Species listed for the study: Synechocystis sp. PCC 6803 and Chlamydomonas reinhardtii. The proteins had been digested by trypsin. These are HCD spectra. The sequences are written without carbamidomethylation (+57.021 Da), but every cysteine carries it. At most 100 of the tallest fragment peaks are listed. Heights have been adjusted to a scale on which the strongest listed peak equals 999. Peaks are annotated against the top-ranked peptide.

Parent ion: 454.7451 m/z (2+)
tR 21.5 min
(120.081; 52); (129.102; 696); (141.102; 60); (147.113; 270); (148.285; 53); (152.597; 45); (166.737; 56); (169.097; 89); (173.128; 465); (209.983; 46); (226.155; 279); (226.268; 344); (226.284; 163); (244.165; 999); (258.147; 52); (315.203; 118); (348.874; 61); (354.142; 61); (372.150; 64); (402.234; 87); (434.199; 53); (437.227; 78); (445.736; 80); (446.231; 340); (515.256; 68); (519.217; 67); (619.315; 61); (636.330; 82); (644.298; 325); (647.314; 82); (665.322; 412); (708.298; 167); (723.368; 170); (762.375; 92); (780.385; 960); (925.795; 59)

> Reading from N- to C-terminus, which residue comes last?
Residue: lysine (K).

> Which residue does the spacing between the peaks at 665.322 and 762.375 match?
The difference is 97.053, which corresponds to proline (P), residue mass 97.053.

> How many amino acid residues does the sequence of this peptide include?
9 amino acid residues.

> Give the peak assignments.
{"y1 +K": 147.11, "y2 +P": 244.17, "y3 +A": 315.20, "y4 +S": 402.23, "y6 +SF": 636.33, "y7 +S": 723.37, "y8 +G": 780.39, "b7": 665.32, "b8 +P": 762.38, "y1-H2O": 129.10, "y2-H2O": 226.16, "y6-NH3": 619.32, "b2-NH3": 169.10, "b7-H2O": 647.31, "precursor-H2O^2": 445.74, "precursor-NH3^2": 446.23, "imm F": 120.08}

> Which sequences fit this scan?
* KGSSFSAPK: 99%

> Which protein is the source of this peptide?
38 kDa ribosome-associated protein (Rap38, Q6Y682, Chlamydomonas reinhardtii), residues 381 to 389.